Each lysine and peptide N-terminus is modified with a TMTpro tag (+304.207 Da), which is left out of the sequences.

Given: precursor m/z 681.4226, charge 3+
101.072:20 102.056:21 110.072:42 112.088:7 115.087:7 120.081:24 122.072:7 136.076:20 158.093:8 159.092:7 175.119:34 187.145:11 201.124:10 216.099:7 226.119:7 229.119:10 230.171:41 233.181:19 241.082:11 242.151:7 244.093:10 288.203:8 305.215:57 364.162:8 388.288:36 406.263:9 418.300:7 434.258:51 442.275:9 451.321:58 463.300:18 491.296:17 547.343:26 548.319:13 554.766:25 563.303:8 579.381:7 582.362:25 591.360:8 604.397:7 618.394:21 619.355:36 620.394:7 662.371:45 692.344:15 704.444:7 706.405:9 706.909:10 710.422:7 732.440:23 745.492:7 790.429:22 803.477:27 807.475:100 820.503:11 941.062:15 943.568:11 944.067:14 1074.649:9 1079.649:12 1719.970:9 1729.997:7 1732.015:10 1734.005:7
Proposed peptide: WGAIAKPQMK
Match confidence: confident, 99%
PTMs: only the fixed ones
Elemental formula: C76[13C]21H159N17[15N]6O21S
Precursor error: +6.4 ppm
Matched intensity: 39%
Bonds covered: 9 of 9
Protein's organism: Mus musculus
Neutral mass: 2041.246 Da
Order not fixed by the main ion series: none
Fragment ions: 101.07 (imm(Q)) | 159.09 (imm(W)) | 242.15 (internal-GAI) | 305.22 (whole tag) | 451.32 (y1) | 463.30 (a1) | 491.30 (b1) | 548.32 (b2) | 582.36 (y2) | 591.36 (a3) | 618.39 (b6²⁺) | 619.36 (b3) | 620.39 (y5²⁺) | 704.44 (a4) | 710.42 (y3) | 732.44 (b4) | 803.48 (b5) | 807.48 (y4)

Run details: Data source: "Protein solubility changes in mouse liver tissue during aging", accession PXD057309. The biological source of the sample is Mus musculus. The sample: run type: fraction series; material: liver; fraction: 22. The protease used was trypsin. Mass spectrometer Orbitrap Exploris 480, fragmentation HCD.